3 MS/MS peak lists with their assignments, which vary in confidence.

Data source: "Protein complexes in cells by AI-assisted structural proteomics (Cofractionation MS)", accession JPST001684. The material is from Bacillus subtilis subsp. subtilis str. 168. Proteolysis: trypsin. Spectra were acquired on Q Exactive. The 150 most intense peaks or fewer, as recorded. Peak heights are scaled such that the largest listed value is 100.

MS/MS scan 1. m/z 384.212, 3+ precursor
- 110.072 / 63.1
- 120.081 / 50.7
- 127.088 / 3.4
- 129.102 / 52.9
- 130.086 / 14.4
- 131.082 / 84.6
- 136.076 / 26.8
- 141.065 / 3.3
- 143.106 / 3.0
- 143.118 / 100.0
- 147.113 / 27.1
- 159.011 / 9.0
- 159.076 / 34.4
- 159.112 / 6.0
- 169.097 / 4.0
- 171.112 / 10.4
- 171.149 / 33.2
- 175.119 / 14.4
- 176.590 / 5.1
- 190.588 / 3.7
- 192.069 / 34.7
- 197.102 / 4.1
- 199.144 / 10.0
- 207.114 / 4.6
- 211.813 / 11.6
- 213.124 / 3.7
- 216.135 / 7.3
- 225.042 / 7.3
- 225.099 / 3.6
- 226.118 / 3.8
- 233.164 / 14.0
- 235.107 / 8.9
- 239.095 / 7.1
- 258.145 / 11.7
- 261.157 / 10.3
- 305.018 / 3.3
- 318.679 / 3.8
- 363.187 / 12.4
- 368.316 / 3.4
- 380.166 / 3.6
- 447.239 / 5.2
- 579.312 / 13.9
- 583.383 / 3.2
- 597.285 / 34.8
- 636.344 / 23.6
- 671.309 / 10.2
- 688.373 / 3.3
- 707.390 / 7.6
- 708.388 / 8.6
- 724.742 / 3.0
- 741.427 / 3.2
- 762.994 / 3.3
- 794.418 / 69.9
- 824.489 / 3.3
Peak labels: none made
Matches: unassigned

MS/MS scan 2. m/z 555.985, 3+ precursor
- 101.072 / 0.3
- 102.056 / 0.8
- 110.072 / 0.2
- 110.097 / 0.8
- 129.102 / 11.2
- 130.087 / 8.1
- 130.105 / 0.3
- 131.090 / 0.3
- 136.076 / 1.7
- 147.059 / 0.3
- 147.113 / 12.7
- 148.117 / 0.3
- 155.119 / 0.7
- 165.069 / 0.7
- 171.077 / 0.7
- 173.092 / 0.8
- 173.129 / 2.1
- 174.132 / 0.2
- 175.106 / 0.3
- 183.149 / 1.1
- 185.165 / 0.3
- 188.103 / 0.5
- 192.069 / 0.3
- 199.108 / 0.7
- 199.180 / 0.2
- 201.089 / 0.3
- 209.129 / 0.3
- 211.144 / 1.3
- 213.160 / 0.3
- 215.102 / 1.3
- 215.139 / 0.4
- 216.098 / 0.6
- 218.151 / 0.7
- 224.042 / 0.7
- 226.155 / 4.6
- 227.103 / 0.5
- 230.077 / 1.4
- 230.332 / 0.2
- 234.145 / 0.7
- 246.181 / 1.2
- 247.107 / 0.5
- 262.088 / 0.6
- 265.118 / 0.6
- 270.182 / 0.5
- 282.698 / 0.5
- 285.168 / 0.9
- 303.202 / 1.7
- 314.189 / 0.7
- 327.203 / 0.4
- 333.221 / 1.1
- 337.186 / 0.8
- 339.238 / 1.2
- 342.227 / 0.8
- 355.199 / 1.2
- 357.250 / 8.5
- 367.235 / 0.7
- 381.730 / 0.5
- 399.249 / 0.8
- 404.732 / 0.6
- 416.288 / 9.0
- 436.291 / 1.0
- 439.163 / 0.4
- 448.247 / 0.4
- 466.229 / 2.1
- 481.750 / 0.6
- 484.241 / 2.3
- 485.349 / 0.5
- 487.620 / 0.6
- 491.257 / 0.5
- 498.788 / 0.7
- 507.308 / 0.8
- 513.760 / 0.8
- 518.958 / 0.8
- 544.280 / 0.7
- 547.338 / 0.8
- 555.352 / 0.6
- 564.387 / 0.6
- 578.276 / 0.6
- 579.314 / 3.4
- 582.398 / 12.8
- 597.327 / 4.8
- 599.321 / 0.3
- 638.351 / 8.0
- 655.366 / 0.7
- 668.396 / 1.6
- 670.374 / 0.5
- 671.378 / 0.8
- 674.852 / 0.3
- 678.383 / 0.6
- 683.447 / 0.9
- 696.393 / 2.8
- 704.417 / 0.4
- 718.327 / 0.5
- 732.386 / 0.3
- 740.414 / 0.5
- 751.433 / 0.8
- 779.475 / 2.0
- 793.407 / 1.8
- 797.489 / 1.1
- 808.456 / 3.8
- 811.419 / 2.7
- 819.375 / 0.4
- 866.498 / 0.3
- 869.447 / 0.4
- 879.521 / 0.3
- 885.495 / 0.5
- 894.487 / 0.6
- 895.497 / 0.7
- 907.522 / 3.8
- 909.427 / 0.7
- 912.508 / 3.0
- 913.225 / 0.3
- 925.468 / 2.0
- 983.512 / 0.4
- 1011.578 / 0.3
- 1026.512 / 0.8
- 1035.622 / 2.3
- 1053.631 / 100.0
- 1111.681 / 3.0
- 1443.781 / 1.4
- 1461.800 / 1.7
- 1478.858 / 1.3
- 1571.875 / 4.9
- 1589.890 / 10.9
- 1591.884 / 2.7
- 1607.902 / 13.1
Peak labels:
Imm-Q 101.072
y1-H2O 129.102
y1-NH3 130.087
y1-H2O iso1 130.105
y1-NH3 iso1 131.090
y1 147.113
y1 iso1 148.117
a2 199.180
b6-H2O²⁺ 333.221
b6²⁺ 342.227
b7²⁺ 399.249
b11²⁺ 638.351
b6 683.447
b7-H2O 779.475
b7 797.489
y7 869.447
y8 983.512
b9-H2O 1011.578
Matches:
* LIQSIKNTMVFLMK - 60%
* SVTQETSLYIKGIVK - 15%

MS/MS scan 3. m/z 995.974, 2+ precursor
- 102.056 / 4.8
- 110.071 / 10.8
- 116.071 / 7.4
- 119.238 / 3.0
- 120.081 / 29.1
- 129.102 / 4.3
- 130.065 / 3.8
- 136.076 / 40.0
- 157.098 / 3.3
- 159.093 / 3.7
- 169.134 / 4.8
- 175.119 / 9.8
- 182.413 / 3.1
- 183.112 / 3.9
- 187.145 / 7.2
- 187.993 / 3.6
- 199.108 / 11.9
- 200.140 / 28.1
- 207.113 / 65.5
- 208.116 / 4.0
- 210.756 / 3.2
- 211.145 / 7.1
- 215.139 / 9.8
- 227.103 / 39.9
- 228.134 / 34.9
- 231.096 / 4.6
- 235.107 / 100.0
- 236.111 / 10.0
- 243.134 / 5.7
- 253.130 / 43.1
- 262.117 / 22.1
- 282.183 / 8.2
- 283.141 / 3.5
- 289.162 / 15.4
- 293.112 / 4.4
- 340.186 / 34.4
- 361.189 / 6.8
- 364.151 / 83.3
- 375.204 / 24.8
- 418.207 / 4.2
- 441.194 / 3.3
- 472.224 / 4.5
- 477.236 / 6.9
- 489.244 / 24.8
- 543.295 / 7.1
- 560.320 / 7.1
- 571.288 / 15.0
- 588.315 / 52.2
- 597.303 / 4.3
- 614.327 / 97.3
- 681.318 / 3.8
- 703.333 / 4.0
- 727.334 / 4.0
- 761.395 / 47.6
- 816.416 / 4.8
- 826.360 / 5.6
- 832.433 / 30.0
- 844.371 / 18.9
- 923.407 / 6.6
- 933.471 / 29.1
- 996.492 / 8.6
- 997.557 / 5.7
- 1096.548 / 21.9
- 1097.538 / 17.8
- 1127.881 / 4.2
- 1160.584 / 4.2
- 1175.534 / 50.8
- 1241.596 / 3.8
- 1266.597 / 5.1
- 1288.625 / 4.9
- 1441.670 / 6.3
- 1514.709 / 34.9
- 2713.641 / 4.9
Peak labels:
Imm-E 102.056
Imm-H 110.071
Imm-Y 136.076
a2 207.113
a2 iso1 208.116
b2 235.107
b2 iso1 236.111
y2 253.130
int ELP 340.186
b3 364.151
b4 477.236
y6 681.318
b6 703.333
b7 816.416
y7-H2O 826.360
y7 844.371
y10 1175.534
y11 1288.625
y13 1514.709
Matches:
* AYELPELPYAYDALEPH - 99%